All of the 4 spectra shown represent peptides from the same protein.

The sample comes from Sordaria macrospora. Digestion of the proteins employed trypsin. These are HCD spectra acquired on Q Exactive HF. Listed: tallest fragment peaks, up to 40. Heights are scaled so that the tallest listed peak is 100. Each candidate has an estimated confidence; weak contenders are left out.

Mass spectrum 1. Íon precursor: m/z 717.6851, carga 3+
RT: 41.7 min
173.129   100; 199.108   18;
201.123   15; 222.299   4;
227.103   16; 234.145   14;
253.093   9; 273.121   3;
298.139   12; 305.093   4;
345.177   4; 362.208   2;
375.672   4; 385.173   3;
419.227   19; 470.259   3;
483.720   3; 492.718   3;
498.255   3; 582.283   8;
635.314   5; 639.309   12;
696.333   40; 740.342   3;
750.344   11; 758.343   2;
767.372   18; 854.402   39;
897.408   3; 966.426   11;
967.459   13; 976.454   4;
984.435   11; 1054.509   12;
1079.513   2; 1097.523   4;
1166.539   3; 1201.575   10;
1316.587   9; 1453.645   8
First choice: TVPEASLHDFSISAGGYGQSK
Probability correct: 99%
Fragment ions: 173.13 (a2) | 199.11 (internal-PE-CO) | 201.12 (b2) | 227.10 (internal-PE) | 234.15 (y2) | 253.09 (internal-HD) | 273.12 (internal-GQS) | 298.14 (internal-PEA) | 345.18 (y3-NH3) | 362.21 (y3) | 375.67 (y8-NH3++) | 385.17 (internal-PEAS) | 419.23 (y4) | 470.26 (a5) | 498.26 (b5) | 582.28 (y5) | 635.31 (internal-PEASLH) | 639.31 (y6) | 696.33 (y7) | 750.34 (y8-NH3) | 767.37 (y8) | 854.40 (y9) | 967.46 (y19-NH3++) | 1054.51 (y11) | 1079.51 (b10-H2O) | 1097.52 (b10) | 1166.54 (b11-H2O) | 1201.58 (y12) | 1316.59 (y13) | 1453.65 (y14)

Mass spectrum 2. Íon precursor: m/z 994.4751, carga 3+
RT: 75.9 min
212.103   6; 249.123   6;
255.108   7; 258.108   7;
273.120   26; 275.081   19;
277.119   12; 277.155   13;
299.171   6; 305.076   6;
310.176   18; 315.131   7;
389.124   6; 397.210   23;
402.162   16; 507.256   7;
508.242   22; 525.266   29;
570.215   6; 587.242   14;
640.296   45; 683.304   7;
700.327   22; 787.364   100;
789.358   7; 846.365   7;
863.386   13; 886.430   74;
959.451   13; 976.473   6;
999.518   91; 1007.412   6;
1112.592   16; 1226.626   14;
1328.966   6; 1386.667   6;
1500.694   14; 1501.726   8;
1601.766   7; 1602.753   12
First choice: NSAEGQLYLFEQTNC(cam)NILVFDQSYK
Probability correct: 99%
Fragment ions: 249.12 (internal-FE-CO) | 255.11 (b3-H2O) | 258.11 (internal-EQ) | 273.12 (b3) | 275.08 (internal-NC(cam)) | 277.12 (internal-FE) | 277.16 (internal-LY) | 299.17 (internal-GQL) | 310.18 (y2) | 315.13 (internal-EGQ) | 389.12 (internal-NC(cam)N) | 397.21 (y3) | 402.16 (b4) | 507.26 (y4-H2O) | 508.24 (y4-NH3) | 525.27 (y4) | 570.22 (b6-NH3) | 587.24 (b6) | 640.30 (y5) | 683.30 (b7-NH3) | 700.33 (b7) | 787.36 (y6) | 846.37 (b8-NH3) | 863.39 (b8) | 886.43 (y7) | 959.45 (b9-NH3) | 976.47 (b9) | 999.52 (y8) | 1112.59 (y9) | 1226.63 (y10) | 1386.67 (y11) | 1500.69 (y12) | 1601.77 (y13)

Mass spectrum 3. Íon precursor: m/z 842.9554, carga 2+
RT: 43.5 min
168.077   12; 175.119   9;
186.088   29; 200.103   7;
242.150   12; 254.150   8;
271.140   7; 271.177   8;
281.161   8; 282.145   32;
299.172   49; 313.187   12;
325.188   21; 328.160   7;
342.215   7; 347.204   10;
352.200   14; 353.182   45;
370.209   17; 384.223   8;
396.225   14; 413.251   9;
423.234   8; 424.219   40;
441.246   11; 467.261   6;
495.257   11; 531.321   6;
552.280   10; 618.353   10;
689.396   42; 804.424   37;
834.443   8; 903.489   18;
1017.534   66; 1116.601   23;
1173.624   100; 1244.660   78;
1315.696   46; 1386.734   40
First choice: QGLAAAGVNVDASALATR
Probability correct: 99%
Fragment ions: 168.08 (b2-H2O) | 175.12 (y1) | 186.09 (b2) | 200.10 (internal-AAG) | 242.15 (internal-GLA) | 271.14 (internal-GVN) | 271.18 (a3) | 281.16 (b3-H2O) | 282.15 (b3-NH3) | 299.17 (b3) | 313.19 (internal-VNV) | 342.22 (a4) | 347.20 (y3) | 352.20 (b4-H2O) | 353.18 (b4-NH3) | 370.21 (b4) | 413.25 (a5) | 423.23 (b5-H2O) | 424.22 (b5-NH3) | 441.25 (b5) | 495.26 (b6-NH3) | 531.32 (y5) | 552.28 (b7-NH3) | 618.35 (y6) | 689.40 (y7) | 804.42 (y8) | 834.44 (precursor-NH3++) | 903.49 (y9) | 1017.53 (y10) | 1116.60 (y11) | 1173.62 (y12) | 1244.66 (y13) | 1315.70 (y14) | 1386.73 (y15)

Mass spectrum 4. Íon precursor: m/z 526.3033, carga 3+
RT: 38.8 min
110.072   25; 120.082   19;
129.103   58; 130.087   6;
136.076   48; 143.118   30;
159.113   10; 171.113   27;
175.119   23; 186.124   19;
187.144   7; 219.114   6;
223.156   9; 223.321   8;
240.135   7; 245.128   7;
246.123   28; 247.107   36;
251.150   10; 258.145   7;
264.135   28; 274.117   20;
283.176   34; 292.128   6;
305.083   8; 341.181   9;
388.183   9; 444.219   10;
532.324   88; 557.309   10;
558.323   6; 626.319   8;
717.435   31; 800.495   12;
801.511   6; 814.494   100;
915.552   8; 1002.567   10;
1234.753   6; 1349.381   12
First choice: QYIGLSTPGKPFLR
Probability correct: 99%
Fragment ions: 120.08 (immonium F) | 136.08 (immonium Y) | 143.12 (internal-IG-CO) | 171.11 (internal-IG) | 175.12 (y1) | 186.12 (internal-GK) | 240.14 (internal-GLS-H2O) | 245.13 (internal-PF) | 258.15 (internal-GLS) | 264.14 (a2) | 274.12 (b2-H2O) | 283.18 (internal-PGK) | 292.13 (b2) | 388.18 (b3-NH3) | 444.22 (b4-H2O) | 532.32 (y4) | 557.31 (b5-H2O) | 558.32 (y10++) | 717.44 (y6) | 814.49 (y7) | 915.55 (y8) | 1002.57 (y9)

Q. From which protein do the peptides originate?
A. Carrier domain-containing protein (SMACR_07671, A0A8S9A141).

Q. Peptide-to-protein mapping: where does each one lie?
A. NSAEGQLYLFEQTNCNILVFDQSYK (108-132), QYIGLSTPGKPFLR (506-519), QGLAAAGVNVDASALATR (607-624), TVPEASLHDFSISAGGYGQSK (831-851).

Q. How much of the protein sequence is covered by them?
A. Of the 1055 residues in the protein, the peptides cover 78, or 7%.